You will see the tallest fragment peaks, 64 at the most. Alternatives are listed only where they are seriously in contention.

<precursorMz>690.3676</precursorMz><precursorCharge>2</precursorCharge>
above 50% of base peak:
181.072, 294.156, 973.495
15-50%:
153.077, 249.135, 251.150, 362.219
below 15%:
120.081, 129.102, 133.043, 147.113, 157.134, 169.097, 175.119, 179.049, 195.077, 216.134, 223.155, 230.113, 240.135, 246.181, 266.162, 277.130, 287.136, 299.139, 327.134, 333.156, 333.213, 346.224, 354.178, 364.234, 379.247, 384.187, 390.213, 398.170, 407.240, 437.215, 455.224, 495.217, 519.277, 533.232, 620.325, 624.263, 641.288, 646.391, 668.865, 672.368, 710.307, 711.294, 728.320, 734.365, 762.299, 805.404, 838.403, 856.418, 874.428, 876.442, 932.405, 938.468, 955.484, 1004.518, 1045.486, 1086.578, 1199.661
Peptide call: (+43.01)-HLIPAANTGESKV
Estimated confidence: very high, 99%
Theoretical neutral mass: 1378.7205 Da
Mass error: +0.1 ppm
Bonds covered: 10 of 12
Source protein: 14-3-3 protein epsilon (YWHAE, P62258)
Precursor neutral mass: 1378.721 Da
Stretches of unproven order: G9-E10, K12-V13
Annotated peaks:
a1 153.077
internal PA 169.097
b1 181.072
internal SK 216.134
internal PAA 240.135
y2 246.181
a2 266.162
internal ANT 287.136
b2 294.156
y3 333.213
internal PAAN 354.178
a3 379.247
b3 407.240
internal PAANT 455.224
y5 519.277
y6 620.325
y7 734.365
y8 805.404
y9 876.442
y10-H2O 955.484
y10 973.495
y11 1086.578
y12 1199.661

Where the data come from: Sample source (organism): Homo sapiens. Fragmented by HCD.